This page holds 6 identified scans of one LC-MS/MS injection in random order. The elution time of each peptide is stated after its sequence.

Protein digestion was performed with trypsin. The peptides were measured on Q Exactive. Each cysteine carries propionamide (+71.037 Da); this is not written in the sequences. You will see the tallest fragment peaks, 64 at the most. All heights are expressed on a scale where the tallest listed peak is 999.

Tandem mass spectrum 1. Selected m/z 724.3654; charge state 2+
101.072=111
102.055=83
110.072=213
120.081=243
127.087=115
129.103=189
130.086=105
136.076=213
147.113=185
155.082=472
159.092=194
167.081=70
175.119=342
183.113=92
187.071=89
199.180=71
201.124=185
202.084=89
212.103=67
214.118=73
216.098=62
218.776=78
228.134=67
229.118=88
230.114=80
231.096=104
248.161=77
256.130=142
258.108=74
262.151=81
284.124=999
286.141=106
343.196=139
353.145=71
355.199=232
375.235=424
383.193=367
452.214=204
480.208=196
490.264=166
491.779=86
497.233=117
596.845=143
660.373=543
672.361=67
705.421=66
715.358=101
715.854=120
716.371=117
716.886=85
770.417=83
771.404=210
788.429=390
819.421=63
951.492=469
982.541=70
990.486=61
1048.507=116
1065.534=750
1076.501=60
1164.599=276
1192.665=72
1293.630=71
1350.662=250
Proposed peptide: PGEVNYQGIDLSR
ID confidence: firm, 99%
Fragment assignments:
101.072=111 (imm Q)
102.055=83 (imm E)
110.072=213 (none)
120.081=243 (none)
127.087=115 (a2)
129.103=189 (none)
130.086=105 (none)
136.076=213 (imm Y)
147.113=185 (none)
155.082=472 (b2)
159.092=194 (none)
167.081=70 (none)
175.119=342 (y1)
183.113=92 (internal LS-H2O)
187.071=89 (internal GE)
199.180=71 (none)
201.124=185 (internal LS)
202.084=89 (none)
212.103=67 (none)
214.118=73 (internal VN)
216.098=62 (none)
218.776=78 (none)
228.134=67 (none)
229.118=88 (internal EV)
230.114=80 (none)
231.096=104 (none)
248.161=77 (none)
256.130=142 (a3)
258.108=74 (none)
262.151=81 (y2)
284.124=999 (b3)
286.141=106 (internal GEV)
343.196=139 (none)
353.145=71 (none)
355.199=232 (a4)
375.235=424 (y3)
383.193=367 (b4)
452.214=204 (none)
480.208=196 (b5-NH3)
490.264=166 (y4)
491.779=86 (none)
497.233=117 (b5)
596.845=143 (none)
660.373=543 (y6)
672.361=67 (none)
705.421=66 (none)
715.358=101 (precursor-H2O++)
715.854=120 (precursor-NH3++)
716.371=117 (none)
716.886=85 (none)
770.417=83 (y7-H2O)
771.404=210 (y7-NH3)
788.429=390 (y7)
819.421=63 (none)
951.492=469 (y8)
982.541=70 (none)
990.486=61 (none)
1048.507=116 (y9-NH3)
1065.534=750 (y9)
1076.501=60 (none)
1164.599=276 (y10)
1192.665=72 (none)
1293.630=71 (y11)
1350.662=250 (y12)
RT: 30.8 min

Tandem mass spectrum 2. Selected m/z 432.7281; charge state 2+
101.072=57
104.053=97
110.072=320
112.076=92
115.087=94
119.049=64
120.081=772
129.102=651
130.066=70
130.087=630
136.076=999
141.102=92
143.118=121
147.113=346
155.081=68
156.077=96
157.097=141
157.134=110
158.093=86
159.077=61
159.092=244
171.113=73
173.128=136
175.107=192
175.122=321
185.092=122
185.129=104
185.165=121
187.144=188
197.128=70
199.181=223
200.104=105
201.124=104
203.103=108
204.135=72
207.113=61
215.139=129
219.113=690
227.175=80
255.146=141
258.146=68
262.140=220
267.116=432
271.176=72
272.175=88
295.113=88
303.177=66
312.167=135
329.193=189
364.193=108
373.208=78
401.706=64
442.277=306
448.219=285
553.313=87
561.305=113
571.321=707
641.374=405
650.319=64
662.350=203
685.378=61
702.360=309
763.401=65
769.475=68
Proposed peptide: TTTLWDK
ID confidence: firm, 99%
Fragment assignments:
101.072=57 (none)
104.053=97 (none)
110.072=320 (none)
112.076=92 (none)
115.087=94 (none)
119.049=64 (none)
120.081=772 (none)
129.102=651 (y1-H2O)
130.066=70 (none)
130.087=630 (y1-NH3)
136.076=999 (none)
141.102=92 (none)
143.118=121 (none)
147.113=346 (y1)
155.081=68 (none)
156.077=96 (none)
157.097=141 (none)
157.134=110 (none)
158.093=86 (none)
159.077=61 (none)
159.092=244 (imm W)
171.113=73 (none)
173.128=136 (none)
175.107=192 (a2)
175.122=321 (none)
185.092=122 (b2-H2O)
185.129=104 (none)
185.165=121 (none)
187.144=188 (none)
197.128=70 (none)
199.181=223 (none)
200.104=105 (none)
201.124=104 (none)
203.103=108 (b2)
204.135=72 (none)
207.113=61 (none)
215.139=129 (none)
219.113=690 (none)
227.175=80 (none)
255.146=141 (none)
258.146=68 (none)
262.140=220 (y2)
267.116=432 (none)
271.176=72 (none)
272.175=88 (none)
295.113=88 (none)
303.177=66 (none)
312.167=135 (none)
329.193=189 (none)
364.193=108 (none)
373.208=78 (none)
401.706=64 (none)
442.277=306 (none)
448.219=285 (y3)
553.313=87 (none)
561.305=113 (y4)
571.321=707 (none)
641.374=405 (none)
650.319=64 (none)
662.350=203 (y5)
685.378=61 (none)
702.360=309 (none)
763.401=65 (y6)
769.475=68 (none)
RT: 25.3 min

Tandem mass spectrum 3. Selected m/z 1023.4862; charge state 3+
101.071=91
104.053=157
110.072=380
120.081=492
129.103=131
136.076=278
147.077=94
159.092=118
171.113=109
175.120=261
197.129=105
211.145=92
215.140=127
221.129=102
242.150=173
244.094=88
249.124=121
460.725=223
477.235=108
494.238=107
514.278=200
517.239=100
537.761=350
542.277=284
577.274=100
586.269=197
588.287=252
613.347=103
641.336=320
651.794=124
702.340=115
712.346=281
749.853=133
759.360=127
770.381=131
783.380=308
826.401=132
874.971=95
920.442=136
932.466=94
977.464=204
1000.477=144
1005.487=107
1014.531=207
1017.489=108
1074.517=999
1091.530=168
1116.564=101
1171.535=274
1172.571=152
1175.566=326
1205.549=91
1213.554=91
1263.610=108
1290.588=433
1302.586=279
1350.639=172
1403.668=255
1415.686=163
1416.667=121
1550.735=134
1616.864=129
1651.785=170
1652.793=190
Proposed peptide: IGAYHVETDNGM[Oxidation]ITFLDTPGHAAFTSMR
ID confidence: firm, 99%
Fragment assignments:
101.071=91 (none)
104.053=157 (imm M)
110.072=380 (imm H)
120.081=492 (imm F)
129.103=131 (none)
136.076=278 (imm Y)
147.077=94 (none)
159.092=118 (none)
171.113=109 (b2)
175.120=261 (y1)
197.129=105 (internal IT-H2O)
211.145=92 (none)
215.140=127 (internal IT)
221.129=102 (internal TF-CO)
242.150=173 (b3)
244.094=88 (none)
249.124=121 (internal TF)
460.725=223 (y8++)
477.235=108 (internal TFLD)
494.238=107 (y4)
514.278=200 (a5)
517.239=100 (none)
537.761=350 (y10++)
542.277=284 (b5)
577.274=100 (none)
586.269=197 (none)
588.287=252 (y11++)
613.347=103 (a6)
641.336=320 (b6)
651.794=124 (none)
702.340=115 (y13++)
712.346=281 (y6)
749.853=133 (none)
759.360=127 (none)
770.381=131 (b7)
783.380=308 (y7)
826.401=132 (y15++)
874.971=95 (none)
920.442=136 (y8)
932.466=94 (none)
977.464=204 (y9)
1000.477=144 (none)
1005.487=107 (none)
1014.531=207 (none)
1017.489=108 (precursor-H2O+++)
1074.517=999 (y10)
1091.530=168 (none)
1116.564=101 (none)
1171.535=274 (none)
1172.571=152 (none)
1175.566=326 (y11)
1205.549=91 (b23-H2O++)
1213.554=91 (none)
1263.610=108 (none)
1290.588=433 (y12)
1302.586=279 (none)
1350.639=172 (none)
1403.668=255 (y13)
1415.686=163 (none)
1416.667=121 (none)
1550.735=134 (y14)
1616.864=129 (none)
1651.785=170 (y15)
1652.793=190 (y15 isotope)
RT: 45.7 min

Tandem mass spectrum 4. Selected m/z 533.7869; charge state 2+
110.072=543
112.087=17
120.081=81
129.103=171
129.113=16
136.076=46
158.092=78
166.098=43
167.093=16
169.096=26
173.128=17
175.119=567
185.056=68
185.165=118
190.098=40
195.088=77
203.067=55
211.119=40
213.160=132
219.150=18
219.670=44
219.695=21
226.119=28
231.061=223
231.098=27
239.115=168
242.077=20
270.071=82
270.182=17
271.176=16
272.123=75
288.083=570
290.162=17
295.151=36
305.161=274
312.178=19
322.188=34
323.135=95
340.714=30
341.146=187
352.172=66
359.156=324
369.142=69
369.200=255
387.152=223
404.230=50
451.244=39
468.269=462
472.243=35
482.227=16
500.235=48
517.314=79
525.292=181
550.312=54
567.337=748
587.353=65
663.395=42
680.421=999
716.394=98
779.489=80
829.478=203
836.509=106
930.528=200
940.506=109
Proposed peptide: DN[Deamidated]GVIVVGHR
ID confidence: firm, 98%
Fragment assignments:
110.072=543 (imm H)
112.087=17 (imm R-NH3)
120.081=81 (none)
129.103=171 (none)
129.113=16 (imm R)
136.076=46 (none)
158.092=78 (y1-NH3)
166.098=43 (none)
167.093=16 (internal GH-CO)
169.096=26 (none)
173.128=17 (none)
175.119=567 (y1)
185.056=68 (none)
185.165=118 (internal VI-CO)
190.098=40 (none)
195.088=77 (internal GH)
203.067=55 (a2)
211.119=40 (none)
213.160=132 (internal VI)
219.150=18 (none)
219.670=44 (none)
219.695=21 (none)
226.119=28 (none)
231.061=223 (b2)
231.098=27 (none)
239.115=168 (none)
242.077=20 (none)
270.071=82 (b3-H2O)
270.182=17 (internal GVI)
271.176=16 (none)
272.123=75 (internal N[Deamidated]GV)
288.083=570 (b3)
290.162=17 (none)
295.151=36 (y2-NH3)
305.161=274 (none)
312.178=19 (y2)
322.188=34 (none)
323.135=95 (none)
340.714=30 (y6++)
341.146=187 (none)
352.172=66 (y3-NH3)
359.156=324 (a4)
369.142=69 (b4-H2O)
369.200=255 (y3)
387.152=223 (b4)
404.230=50 (none)
451.244=39 (y4-NH3)
468.269=462 (y4)
472.243=35 (a5)
482.227=16 (b5-H2O)
500.235=48 (b5)
517.314=79 (none)
525.292=181 (none)
550.312=54 (y5-NH3)
567.337=748 (y5)
587.353=65 (none)
663.395=42 (y6-NH3)
680.421=999 (y6)
716.394=98 (none)
779.489=80 (y7)
829.478=203 (none)
836.509=106 (y8)
930.528=200 (none)
940.506=109 (none)
RT: 21.3 min

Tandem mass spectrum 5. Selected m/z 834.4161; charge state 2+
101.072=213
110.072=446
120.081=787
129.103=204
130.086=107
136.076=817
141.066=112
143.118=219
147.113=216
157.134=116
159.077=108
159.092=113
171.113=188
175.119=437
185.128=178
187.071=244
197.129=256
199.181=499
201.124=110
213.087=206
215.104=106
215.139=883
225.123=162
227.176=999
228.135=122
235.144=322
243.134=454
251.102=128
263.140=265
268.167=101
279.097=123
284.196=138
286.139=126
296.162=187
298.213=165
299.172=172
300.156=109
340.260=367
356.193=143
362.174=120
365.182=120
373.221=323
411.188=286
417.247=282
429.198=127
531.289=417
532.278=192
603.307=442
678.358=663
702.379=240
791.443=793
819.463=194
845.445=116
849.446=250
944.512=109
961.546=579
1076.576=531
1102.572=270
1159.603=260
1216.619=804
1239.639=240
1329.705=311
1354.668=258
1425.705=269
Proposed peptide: ELADYDGIIFGTPTR
ID confidence: firm, 99%
Fragment assignments:
101.072=213 (none)
110.072=446 (none)
120.081=787 (imm F)
129.103=204 (none)
130.086=107 (none)
136.076=817 (imm Y)
141.066=112 (internal GT-H2O)
143.118=219 (internal GI-CO)
147.113=216 (none)
157.134=116 (internal LA-CO)
159.077=108 (internal GT)
159.092=113 (none)
171.113=188 (internal GI)
175.119=437 (y1)
185.128=178 (internal LA)
187.071=244 (internal AD)
197.129=256 (none)
199.181=499 (internal II-CO)
201.124=110 (none)
213.087=206 (none)
215.104=106 (none)
215.139=883 (a2)
225.123=162 (b2-H2O)
227.176=999 (internal II)
228.135=122 (none)
235.144=322 (none)
243.134=454 (b2)
251.102=128 (internal DY-CO)
263.140=265 (none)
268.167=101 (none)
279.097=123 (internal DY)
284.196=138 (internal GII)
286.139=126 (internal DGI)
296.162=187 (b3-H2O)
298.213=165 (none)
299.172=172 (none)
300.156=109 (internal LAD)
340.260=367 (none)
356.193=143 (y3-NH3)
362.174=120 (none)
365.182=120 (none)
373.221=323 (y3)
411.188=286 (b4-H2O)
417.247=282 (none)
429.198=127 (b4)
531.289=417 (y5)
532.278=192 (none)
603.307=442 (none)
678.358=663 (y6)
702.379=240 (none)
791.443=793 (y7)
819.463=194 (none)
845.445=116 (none)
849.446=250 (none)
944.512=109 (none)
961.546=579 (y9)
1076.576=531 (y10)
1102.572=270 (none)
1159.603=260 (none)
1216.619=804 (none)
1239.639=240 (y11)
1329.705=311 (none)
1354.668=258 (y12)
1425.705=269 (y13)
RT: 45.8 min

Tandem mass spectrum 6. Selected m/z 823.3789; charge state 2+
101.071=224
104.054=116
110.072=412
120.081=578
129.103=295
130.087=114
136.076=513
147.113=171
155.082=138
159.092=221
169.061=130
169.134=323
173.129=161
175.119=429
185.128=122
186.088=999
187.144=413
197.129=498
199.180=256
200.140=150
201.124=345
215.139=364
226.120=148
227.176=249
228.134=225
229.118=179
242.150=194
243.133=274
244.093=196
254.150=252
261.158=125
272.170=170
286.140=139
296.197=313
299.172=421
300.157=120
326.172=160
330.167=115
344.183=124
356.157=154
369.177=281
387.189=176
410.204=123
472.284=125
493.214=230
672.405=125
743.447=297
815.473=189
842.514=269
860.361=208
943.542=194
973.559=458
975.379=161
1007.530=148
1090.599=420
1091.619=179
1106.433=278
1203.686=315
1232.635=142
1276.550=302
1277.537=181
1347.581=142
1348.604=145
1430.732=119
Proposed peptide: ANLAGLMDGYFHHEA
ID confidence: firm, 99%
Fragment assignments:
101.071=224 (none)
104.054=116 (imm M)
110.072=412 (imm H)
120.081=578 (imm F)
129.103=295 (none)
130.087=114 (none)
136.076=513 (imm Y)
147.113=171 (none)
155.082=138 (none)
159.092=221 (none)
169.061=130 (b2-NH3)
169.134=323 (none)
173.129=161 (none)
175.119=429 (none)
185.128=122 (none)
186.088=999 (b2)
187.144=413 (none)
197.129=498 (none)
199.180=256 (none)
200.140=150 (none)
201.124=345 (none)
215.139=364 (none)
226.120=148 (none)
227.176=249 (none)
228.134=225 (none)
229.118=179 (none)
242.150=194 (internal LAG)
243.133=274 (none)
244.093=196 (none)
254.150=252 (none)
261.158=125 (none)
272.170=170 (none)
286.140=139 (none)
296.197=313 (none)
299.172=421 (b3)
300.157=120 (none)
326.172=160 (none)
330.167=115 (none)
344.183=124 (none)
356.157=154 (y3)
369.177=281 (none)
387.189=176 (none)
410.204=123 (b5-NH3)
472.284=125 (none)
493.214=230 (y4)
672.405=125 (none)
743.447=297 (none)
815.473=189 (none)
842.514=269 (none)
860.361=208 (y7)
943.542=194 (none)
973.559=458 (none)
975.379=161 (y8)
1007.530=148 (none)
1090.599=420 (none)
1091.619=179 (none)
1106.433=278 (y9)
1203.686=315 (none)
1232.635=142 (none)
1276.550=302 (y11)
1277.537=181 (none)
1347.581=142 (y12)
1348.604=145 (none)
1430.732=119 (none)
RT: 45.4 min